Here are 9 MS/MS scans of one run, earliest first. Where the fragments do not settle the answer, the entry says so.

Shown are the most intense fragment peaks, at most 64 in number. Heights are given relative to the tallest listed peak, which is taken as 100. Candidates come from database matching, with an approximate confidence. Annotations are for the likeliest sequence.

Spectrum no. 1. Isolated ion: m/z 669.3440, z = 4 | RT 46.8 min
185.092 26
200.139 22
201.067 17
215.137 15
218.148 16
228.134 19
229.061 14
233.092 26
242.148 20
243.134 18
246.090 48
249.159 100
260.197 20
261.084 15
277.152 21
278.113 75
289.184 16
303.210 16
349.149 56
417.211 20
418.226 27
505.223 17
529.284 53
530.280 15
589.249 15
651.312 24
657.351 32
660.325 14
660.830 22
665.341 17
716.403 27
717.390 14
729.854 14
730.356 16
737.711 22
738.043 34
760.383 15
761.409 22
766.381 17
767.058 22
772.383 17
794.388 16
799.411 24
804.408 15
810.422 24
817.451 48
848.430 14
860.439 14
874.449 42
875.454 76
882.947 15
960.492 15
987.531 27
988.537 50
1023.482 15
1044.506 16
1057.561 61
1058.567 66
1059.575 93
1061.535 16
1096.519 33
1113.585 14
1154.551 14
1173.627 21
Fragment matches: b2 246.090, y16-17^2+ 874.449, y2-18 200.139, b14-17^2+ 772.383, y2 218.148, y3 289.184, b13^2+ 730.356, y16^2+ 882.947, b2-17 229.061, y10 1113.585
Suggested sequence: MNIEVNHATLAQHTFQHELAVAAK at M+1 - tentative; or MNIEVNHATLAQHTFQHEIAVAAK at M+1 - doubtful
These differ only by I and L, which have the same mass.
Precursor neutral mass: 2673.347 Da (M+1 peak)

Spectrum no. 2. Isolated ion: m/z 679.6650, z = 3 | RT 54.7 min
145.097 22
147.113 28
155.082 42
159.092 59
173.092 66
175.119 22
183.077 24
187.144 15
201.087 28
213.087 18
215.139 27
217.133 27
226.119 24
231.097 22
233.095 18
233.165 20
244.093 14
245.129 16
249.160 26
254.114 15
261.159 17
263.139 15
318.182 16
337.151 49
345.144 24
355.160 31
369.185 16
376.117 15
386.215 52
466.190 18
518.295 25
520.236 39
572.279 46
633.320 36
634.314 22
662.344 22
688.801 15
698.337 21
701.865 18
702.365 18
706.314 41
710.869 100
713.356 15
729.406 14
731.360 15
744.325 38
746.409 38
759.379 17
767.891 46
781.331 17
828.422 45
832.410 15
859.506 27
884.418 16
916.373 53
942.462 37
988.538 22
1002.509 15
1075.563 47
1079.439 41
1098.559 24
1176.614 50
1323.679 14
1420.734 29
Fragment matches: y12^2+ 710.869, a2 173.092, y10 1176.614, y9 1075.563, y13^2+ 767.891, y6 746.409, y5 633.320, b4-18 355.160, y12 1420.734, y1 147.113, b2 201.087, y4 518.295, int. TEN 345.144, b2-18 183.077, y8 988.538, y11^2+ 662.344, y12-18^2+ iso1 702.365, y12-18^2+ 701.865, y13-17^2+ 759.379, b3-18 254.114, y14^2+ 832.410, y11 1323.679
Suggested sequence: EAATENPFTSELLDNKEK at M+1 - confident
Modifications: none
Precursor neutral mass: 2035.973 Da (M+1 peak)

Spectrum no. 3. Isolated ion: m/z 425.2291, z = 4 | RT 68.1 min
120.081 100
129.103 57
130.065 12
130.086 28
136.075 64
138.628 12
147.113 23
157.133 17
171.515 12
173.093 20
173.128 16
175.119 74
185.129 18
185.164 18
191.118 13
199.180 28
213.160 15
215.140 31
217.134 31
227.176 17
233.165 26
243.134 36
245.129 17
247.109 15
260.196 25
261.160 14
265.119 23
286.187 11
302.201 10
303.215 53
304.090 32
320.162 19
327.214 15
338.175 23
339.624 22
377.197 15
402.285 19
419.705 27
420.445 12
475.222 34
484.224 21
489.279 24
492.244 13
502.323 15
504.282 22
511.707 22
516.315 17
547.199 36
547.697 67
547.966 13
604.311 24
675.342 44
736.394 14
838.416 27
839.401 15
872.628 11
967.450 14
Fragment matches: immonium F 120.081, y1 175.119, immonium Y 136.075, y2 303.215, y6 675.342, int. LE 243.134, y8-18^2+ 475.222, int. LE-28 215.140, int. LL-28 199.180, y7^2+ 419.705, int. FI-28 233.165, y4 489.279, y5 604.311, y6^2+ 338.175, b5 504.282, y8^2+ 484.224, b2 173.093, b3 320.162, int. IA 185.129, int. IA-28 157.133, int. LL 227.176, int. FI 261.160, y8 967.450, y2-17 286.187
Suggested sequence: TAFIALLEYADGEKR at M+1 - confident
Modifications: none
Precursor neutral mass: 1696.887 Da (M+1 peak)

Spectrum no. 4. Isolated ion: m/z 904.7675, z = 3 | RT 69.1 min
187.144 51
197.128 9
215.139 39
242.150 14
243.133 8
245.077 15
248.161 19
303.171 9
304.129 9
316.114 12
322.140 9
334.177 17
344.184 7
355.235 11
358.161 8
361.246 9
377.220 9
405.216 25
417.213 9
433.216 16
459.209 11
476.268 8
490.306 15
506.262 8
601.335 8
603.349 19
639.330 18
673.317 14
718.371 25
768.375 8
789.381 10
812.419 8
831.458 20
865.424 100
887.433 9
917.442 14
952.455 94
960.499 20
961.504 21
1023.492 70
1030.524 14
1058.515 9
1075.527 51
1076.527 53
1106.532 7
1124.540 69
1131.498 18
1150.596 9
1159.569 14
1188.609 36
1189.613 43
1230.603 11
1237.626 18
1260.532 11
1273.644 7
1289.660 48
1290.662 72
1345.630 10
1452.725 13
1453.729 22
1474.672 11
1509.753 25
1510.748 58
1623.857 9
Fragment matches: y7 865.424, y8 952.455, y9 1023.492, y10 1124.540, a2 187.144, b2 215.139, y11 1237.626, y5 639.330, y7^2+ 433.216, int. ED 245.077, int. QL 242.150, b10 1159.569, b8 917.442, b9 1030.524, b12^2+ 673.317, int. EAD 316.114, b13 1474.672, b4 459.209, b11 1230.603, b12 1345.630, b7 789.381, b2-18 197.128, int. LE 243.133, y6 768.375, int. LED 358.161, y4 476.268, b3 344.184, y10-18 1106.532
Suggested sequence: TLEDMKAQLEADELTASPEYAMVR at M+1 - confident
Modifications: none
Precursor neutral mass: 2711.281 Da (M+1 peak)

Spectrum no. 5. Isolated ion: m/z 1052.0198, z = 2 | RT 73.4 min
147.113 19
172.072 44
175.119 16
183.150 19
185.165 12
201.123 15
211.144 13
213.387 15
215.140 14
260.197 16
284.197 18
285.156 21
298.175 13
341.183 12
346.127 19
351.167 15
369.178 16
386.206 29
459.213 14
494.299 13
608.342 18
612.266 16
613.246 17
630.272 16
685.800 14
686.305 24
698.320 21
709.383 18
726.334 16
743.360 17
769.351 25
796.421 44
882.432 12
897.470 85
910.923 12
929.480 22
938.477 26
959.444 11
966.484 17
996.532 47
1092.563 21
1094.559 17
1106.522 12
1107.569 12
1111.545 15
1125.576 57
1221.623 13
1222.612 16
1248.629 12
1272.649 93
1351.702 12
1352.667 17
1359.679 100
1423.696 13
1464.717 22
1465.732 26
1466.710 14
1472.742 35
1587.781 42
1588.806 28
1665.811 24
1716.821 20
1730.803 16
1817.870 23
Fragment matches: y12 1359.679, y11 1272.649, y8 897.470, y10 1125.576, y9 996.532, y7 796.421, b2 172.072, y14 1587.781, y13 1472.742, b4 386.206, y16 1817.870, b3 285.156, y15 1716.821, y1 147.113, int. TED 346.127, y5 608.342, y6 709.383, b7 743.360, b6-17 613.246, b6 630.272, b7-17 726.334, y2 260.197, b4-17 369.178, b6-18 612.266, int. LS 201.123, int. IT 215.140, y4 494.299, y10-18 1107.569, b9-18 959.444
Suggested sequence: GNITEDLSFEVTSTNSFLK at M+1 - confident
Modifications: none
Precursor neutral mass: 2102.025 Da (M+1 peak)

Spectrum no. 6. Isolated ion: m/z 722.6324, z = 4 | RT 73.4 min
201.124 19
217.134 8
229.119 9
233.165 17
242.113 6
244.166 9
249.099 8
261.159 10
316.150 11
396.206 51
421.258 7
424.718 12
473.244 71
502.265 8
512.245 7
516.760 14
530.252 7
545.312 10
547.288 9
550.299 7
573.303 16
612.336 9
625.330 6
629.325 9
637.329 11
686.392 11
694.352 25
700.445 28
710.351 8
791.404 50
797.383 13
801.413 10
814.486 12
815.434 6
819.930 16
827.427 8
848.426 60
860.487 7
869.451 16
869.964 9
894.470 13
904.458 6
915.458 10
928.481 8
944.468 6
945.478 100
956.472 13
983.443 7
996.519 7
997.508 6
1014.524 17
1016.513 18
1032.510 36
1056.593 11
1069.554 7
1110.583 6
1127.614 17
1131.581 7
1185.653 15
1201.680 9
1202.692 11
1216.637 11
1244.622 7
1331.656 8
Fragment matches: y9 945.478, y9^2+ 473.244, y8 848.426, y7^2+ 396.206, y7 791.404, y10 1032.510, y6 694.352, int. TV 201.124, b10 1014.524, b11 1127.614, b16-18^2+ 819.930, b6 573.303, y10^2+ 516.760, y8^2+ 424.718, int. SEV 316.150, y5 637.329, b7 686.392, a6 545.312, b9 915.458, b8 801.413, int. ID 229.119, int. PFSGI 502.265, y18-17^2+ 928.481, b10-18 996.519, y11 1131.581, y4 550.299, y3 421.258, b10-17 997.508, int. SPG 242.113, b11-17 1110.583
Suggested sequence: APFSGIIDNVIKDQGTVVSPGPGSEVFR at M+1 - confident
Modifications: none
Precursor neutral mass: 2886.500 Da (M+1 peak)

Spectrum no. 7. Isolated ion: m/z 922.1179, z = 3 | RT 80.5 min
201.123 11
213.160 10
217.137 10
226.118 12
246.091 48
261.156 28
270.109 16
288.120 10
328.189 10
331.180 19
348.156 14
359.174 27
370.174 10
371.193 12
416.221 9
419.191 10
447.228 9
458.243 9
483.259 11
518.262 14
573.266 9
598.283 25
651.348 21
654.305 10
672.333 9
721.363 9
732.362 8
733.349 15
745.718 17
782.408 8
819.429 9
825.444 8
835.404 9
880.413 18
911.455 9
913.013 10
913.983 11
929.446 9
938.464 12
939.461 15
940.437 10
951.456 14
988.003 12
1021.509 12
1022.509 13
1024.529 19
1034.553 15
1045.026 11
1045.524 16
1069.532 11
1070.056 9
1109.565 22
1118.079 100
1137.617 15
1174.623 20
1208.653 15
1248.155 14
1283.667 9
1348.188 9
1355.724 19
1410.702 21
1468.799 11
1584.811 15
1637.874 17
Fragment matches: y11 1355.724, y8 1024.529, b3-18 270.109, y10 1208.653, y18^2+ 1034.553, y9 1137.617, y12 1468.799, y15^2+ 913.983, b3 288.120, y5 654.305, y7 911.455, y7-18^2+ 447.228, y6 782.408
Suggested sequence: GTEMN(deam)YGALTEQLFAILEKEYNTK - leaning; or GTEMNYGALTEQLFAILEKEYNTK at M+1 - doubtful
The 1 Da shift has two readings: isotope or deamidation.
Precursor neutral mass: 2763.332 Da

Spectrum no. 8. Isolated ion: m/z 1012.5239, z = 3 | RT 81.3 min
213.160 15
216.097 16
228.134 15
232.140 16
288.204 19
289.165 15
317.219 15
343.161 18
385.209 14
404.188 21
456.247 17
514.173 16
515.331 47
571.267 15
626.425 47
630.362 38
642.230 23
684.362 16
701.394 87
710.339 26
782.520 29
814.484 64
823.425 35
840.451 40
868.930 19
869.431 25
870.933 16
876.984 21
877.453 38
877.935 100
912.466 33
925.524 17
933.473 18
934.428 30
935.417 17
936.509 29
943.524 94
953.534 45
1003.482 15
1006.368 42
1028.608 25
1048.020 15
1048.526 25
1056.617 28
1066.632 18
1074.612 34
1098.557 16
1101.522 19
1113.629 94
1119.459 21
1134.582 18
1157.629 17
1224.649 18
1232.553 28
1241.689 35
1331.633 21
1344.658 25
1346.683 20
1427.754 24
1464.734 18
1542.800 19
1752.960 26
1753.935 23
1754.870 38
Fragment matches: y16^2+ 877.935, y10 1113.629, y8 943.524, y6 701.394, y7 814.484, y4 515.331, b9 953.534, b8 840.451, y5 630.362, y16 1754.870, y11 1241.689, b8-17 823.425, b9-17 936.509, y9 1056.617, b7-17 710.339, y16-17^2+ 869.431, y13 1427.754, y2 288.204, y16-18^2+ 868.930, int. IDN 343.161, y11-17 1224.649, y8-18 925.524, int. IDNL 456.247, int. SQ 216.097, y6-17 684.362, y20^2+ 1098.557, int. NL 228.134, b4 385.209
Suggested sequence: LGVDIDNLIISQPDN(deam)GEQGLEIADNLIR - fairly confident
Modifications: deamidation on N15
Precursor neutral mass: 3034.550 Da

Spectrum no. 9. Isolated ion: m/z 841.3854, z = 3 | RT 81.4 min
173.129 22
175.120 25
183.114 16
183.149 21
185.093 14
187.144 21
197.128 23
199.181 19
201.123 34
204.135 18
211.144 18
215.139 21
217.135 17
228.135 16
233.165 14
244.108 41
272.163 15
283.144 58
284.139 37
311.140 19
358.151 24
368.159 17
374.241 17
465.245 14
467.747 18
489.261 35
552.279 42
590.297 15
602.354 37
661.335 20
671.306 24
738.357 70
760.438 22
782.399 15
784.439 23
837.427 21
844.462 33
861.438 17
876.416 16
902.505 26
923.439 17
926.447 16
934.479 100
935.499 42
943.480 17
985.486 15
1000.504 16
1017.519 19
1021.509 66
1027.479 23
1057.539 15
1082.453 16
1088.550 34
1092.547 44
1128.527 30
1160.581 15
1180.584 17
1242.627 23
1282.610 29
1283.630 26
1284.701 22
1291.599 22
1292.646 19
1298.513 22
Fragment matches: y8 934.479, y6 738.357, y9 1021.509, a2 283.144, y10 1092.547, y5 552.279, b11-18 1298.513, y7 837.427, b2 311.140, y2 204.135, y8^2+ 467.747, b3 368.159, int. SLA 272.163, y4 465.245
Suggested sequence: FYGYMSEGFFSLASPVWSNFGK at M+1 - confident
Modifications: none
Precursor neutral mass: 2521.134 Da (M+1 peak)

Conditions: The sample was sourced from Maribacter sp. MAR_2009_72. The study asks how particle-associated Maribacter strains degrade laminarin without a canonical polysaccharide utilization locus. Maribacter sp. MAR_2009_72 was grown on limiting casamino acids alone or with added laminarin, glucose or galactose, in triplicate cultures, and whole-cell proteomes were compared. Sample details: strain: MAR_2009_72 (DSM 29384); material: cells; medium: HaHa_100V with 0.3 g/L casamino acids; treatment: galactose; dose: 2 g/L; time: harvest at OD600 0.25. Proteolysis was carried out with trypsin. Fragment spectra were generated by HCD and measured on Q Exactive HF.